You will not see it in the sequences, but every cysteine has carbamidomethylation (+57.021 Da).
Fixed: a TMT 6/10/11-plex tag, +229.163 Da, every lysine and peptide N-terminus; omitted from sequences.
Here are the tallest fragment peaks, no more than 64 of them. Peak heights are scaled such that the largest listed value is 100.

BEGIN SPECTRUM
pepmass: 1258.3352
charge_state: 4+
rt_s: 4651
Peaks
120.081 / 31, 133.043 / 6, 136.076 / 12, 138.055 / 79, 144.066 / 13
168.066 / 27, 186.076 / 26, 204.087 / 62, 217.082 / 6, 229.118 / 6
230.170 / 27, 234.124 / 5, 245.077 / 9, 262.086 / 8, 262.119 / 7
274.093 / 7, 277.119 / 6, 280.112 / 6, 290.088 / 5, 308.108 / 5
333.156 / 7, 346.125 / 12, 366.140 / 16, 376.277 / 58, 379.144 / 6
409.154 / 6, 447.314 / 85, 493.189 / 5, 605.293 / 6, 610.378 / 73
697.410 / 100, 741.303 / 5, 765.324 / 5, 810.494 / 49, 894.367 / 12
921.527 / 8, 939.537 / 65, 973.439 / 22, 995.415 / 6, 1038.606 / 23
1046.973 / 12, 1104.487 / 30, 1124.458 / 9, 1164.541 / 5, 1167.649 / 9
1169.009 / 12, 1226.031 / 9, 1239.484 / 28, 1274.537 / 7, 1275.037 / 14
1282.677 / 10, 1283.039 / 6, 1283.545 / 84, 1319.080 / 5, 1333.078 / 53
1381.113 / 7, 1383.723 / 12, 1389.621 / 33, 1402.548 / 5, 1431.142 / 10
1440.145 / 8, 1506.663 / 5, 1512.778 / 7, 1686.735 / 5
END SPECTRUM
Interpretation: TCNCETEDYGEKFDENDVITCFANFETDEVELSYAK, 99%
PTMs: only the fixed ones
Calculated mass: 5029.2712 Da
Mass error: +8.0 ppm
Matched intensity: 80%
Bond coverage: 27 of 35
Measured neutral mass: 5029.312 Da
Fragment matches:
* 120.081 = imm(F)
* 133.043 = imm(C(cam))
* 136.076 = imm(Y)
* 217.082 = internal TD
* 229.118 = internal EV
* 230.170 = intact tag
* 234.124 = internal NF-28
* 245.077 = internal ED
* 262.086 = internal TC
* 262.119 = internal NF
* 277.119 = internal FE
* 280.112 = internal CF-28
* 308.108 = internal CF
* 333.156 = internal FAN
* 346.125 = internal TED
* 376.277 = y1
* 379.144 = internal CFA
* 409.154 = internal TCF
* 447.314 = y2
* 493.189 = internal CFAN
* 605.293 = b3
* 610.378 = y3
* 697.410 = y4
* 765.324 = b4
* 810.494 = y5
* 894.367 = b5
* 921.527 = y6-18
* 939.537 = y6
* 973.439 = b12^2
* 995.415 = b6
* 1038.606 = y7
* 1046.973 = b13^2
* 1104.487 = b14^2
* 1124.458 = b7
* 1167.649 = y8
* 1169.009 = b15^2
* 1226.031 = b16^2
* 1239.484 = b8
* 1274.537 = b17-18^2
* 1275.037 = b17-17^2
* 1282.677 = y9
* 1283.545 = b17^2
* 1333.078 = b18^2
* 1381.113 = b19-17^2
* 1383.723 = y10
* 1389.621 = b19^2
* 1402.548 = b9
* 1431.142 = b20-18^2
* 1440.145 = b20^2
* 1512.778 = y11

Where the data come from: The material is from Mus musculus. This study builds a tissue-resolved N-glycoproteome and proteome atlas of adult male and female C57BL/6N mice across 19 tissues to find sex-linked glycosylation differences. For each tissue, digests from five male and five female mice plus a pooled reference were TMT11plex-labelled, then analysed as HILIC-enriched glycopeptide and unenriched peptide fractions. Experimental condition: strain: C57BL/6N; material: small intestine; extract: glycopeptide enriched (ZIC-HILIC); sex: 5 male and 5 female mice plus pooled reference in one TMT set. The digestion used trypsin. The spectra come from Orbitrap Exploris 240, and fragmentation was by HCD.